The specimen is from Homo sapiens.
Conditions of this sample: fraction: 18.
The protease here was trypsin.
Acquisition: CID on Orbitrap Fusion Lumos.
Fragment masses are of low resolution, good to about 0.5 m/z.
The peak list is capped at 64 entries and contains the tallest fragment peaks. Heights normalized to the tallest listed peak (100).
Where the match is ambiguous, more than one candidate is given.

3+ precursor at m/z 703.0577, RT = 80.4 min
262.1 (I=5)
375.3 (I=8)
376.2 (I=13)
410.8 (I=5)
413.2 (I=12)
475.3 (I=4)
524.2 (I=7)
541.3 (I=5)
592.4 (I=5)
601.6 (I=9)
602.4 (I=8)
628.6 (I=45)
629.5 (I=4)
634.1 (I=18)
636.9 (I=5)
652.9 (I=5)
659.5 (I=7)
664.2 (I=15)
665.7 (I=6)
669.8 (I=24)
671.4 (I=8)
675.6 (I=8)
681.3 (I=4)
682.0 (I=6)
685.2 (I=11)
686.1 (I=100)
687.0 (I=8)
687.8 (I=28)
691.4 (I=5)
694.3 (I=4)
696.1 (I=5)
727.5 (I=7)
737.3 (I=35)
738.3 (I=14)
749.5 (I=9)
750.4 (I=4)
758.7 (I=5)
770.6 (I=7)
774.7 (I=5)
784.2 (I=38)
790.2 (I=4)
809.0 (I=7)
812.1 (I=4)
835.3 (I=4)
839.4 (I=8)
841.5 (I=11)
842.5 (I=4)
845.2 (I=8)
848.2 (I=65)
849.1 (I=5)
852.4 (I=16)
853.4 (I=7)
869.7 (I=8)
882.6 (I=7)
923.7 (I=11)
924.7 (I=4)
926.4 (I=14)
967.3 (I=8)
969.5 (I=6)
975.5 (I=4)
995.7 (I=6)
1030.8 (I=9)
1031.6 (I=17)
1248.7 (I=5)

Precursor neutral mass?
2106.151 Da, i.e. (m/z − 1.00728) × 3.

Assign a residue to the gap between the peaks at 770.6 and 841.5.
The residue matching the gap of 70.9 is alanine (A), residue mass 71.0.

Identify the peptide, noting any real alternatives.
[TMT6plex]-VTVAGLAGK[TMT6plex]DPVQC[Trioxidation]SR (confidence 0.90)

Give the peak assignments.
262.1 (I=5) y2
375.3 (I=8) ?
376.2 (I=13) ?
410.8 (I=5) ?
413.2 (I=12) y3
475.3 (I=4) ?
524.2 (I=7) y4-NH3
541.3 (I=5) y4
592.4 (I=5) ?
601.6 (I=9) ?
602.4 (I=8) ?
628.6 (I=45) b9²⁺
629.5 (I=4) ?
634.1 (I=18) y9²⁺
636.9 (I=5) ?
652.9 (I=5) ?
659.5 (I=7) ?
664.2 (I=15) ?
665.7 (I=6) ?
669.8 (I=24) y10²⁺
671.4 (I=8) ?
675.6 (I=8) ?
681.3 (I=4) ?
682.0 (I=6) ?
685.2 (I=11) ?
686.1 (I=100) b10²⁺
687.0 (I=8) ?
687.8 (I=28) ?
691.4 (I=5) ?
694.3 (I=4) ?
696.1 (I=5) ?
727.5 (I=7) ?
737.3 (I=35) y6
738.3 (I=14) y6 13C
749.5 (I=9) ?
750.4 (I=4) ?
758.7 (I=5) ?
770.6 (I=7) b6
774.7 (I=5) ?
784.2 (I=38) b12²⁺
790.2 (I=4) y13²⁺
809.0 (I=7) ?
812.1 (I=4) ?
835.3 (I=4) y7-NH3
839.4 (I=8) ?
841.5 (I=11) b7
842.5 (I=4) b7 13C
845.2 (I=8) ?
848.2 (I=65) b13²⁺
849.1 (I=5) ?
852.4 (I=16) y7
853.4 (I=7) y7 13C
869.7 (I=8) ?
882.6 (I=7) ?
923.7 (I=11) b14²⁺
924.7 (I=4) ?
926.4 (I=14) ?
967.3 (I=8) b15²⁺
969.5 (I=6) ?
975.5 (I=4) ?
995.7 (I=6) ?
1030.8 (I=9) ?
1031.6 (I=17) ?
1248.7 (I=5) y9-H2O

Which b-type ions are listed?
b6, b7, b9, b10, b12, b13, b14 and b15.

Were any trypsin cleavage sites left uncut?
1 (after K9).

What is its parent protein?
Parkinson disease protein 7 (PARK7, Q99497), residues 33 to 48.